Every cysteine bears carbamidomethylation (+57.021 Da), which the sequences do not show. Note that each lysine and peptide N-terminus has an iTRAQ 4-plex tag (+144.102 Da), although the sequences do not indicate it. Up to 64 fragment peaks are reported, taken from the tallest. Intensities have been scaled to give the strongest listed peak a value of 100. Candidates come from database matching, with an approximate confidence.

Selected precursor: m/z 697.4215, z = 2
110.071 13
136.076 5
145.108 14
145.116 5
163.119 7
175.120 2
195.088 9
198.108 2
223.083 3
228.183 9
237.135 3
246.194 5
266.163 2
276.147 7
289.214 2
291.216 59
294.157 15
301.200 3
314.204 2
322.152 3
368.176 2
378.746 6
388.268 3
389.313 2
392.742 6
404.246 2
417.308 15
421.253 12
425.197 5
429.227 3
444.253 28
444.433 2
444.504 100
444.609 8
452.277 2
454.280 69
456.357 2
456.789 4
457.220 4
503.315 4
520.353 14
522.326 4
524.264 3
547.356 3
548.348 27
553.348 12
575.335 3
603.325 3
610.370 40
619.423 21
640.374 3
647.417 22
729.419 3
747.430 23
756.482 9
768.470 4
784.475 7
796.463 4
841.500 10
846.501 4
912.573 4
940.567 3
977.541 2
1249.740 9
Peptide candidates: {"KMVHGVYK": "firm"}
PTMs: only the fixed ones
Elemental formula: C56[13C]9H108N15[15N]3O13S
Theoretical neutral mass: 1392.8277 Da
Intensity explained: 63%
Bonds covered: 7 of 7
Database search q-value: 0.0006
Protein match: NADH dehydrogenase [ubiquinone] 1 beta subcomplex subunit 6 (NDUFB6, O95139)
Position in protein: 59-66
Precursor neutral mass: 1392.828 Da
Residues the ladder does not order: none
Explained peaks: 110.071: imm(H); 136.076: imm(Y); 145.108: intact tag; 195.088: int HG; 237.135: int VH; 291.216: y1; 294.157: int VHG; 368.176: int MVH; 389.313: a1; 392.742: b4²⁺; 417.308: b1; 421.253: b5²⁺; 425.197: int MVHG; 454.280: y2; 457.220: int HGVY; 520.353: a2; 548.348: b2; 553.348: y3; 610.370: y4; 619.423: a3; 647.417: b3; 747.430: y5; 756.482: a4; 784.475: b4; 841.500: b5; 846.501: y6; 912.573: a6; 940.567: b6; 977.541: y7

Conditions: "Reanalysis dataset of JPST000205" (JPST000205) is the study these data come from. Sample source (organism): Homo sapiens. Experimental condition: strain: HCT116; material: cells; health: colorectal cancer; itraq mix: metastatic clone (116, 117) vs non-metastatic parent clone (114, 115). Enzyme used for proteolysis: trypsin. Acquisition instrument: LTQ Orbitrap Velos.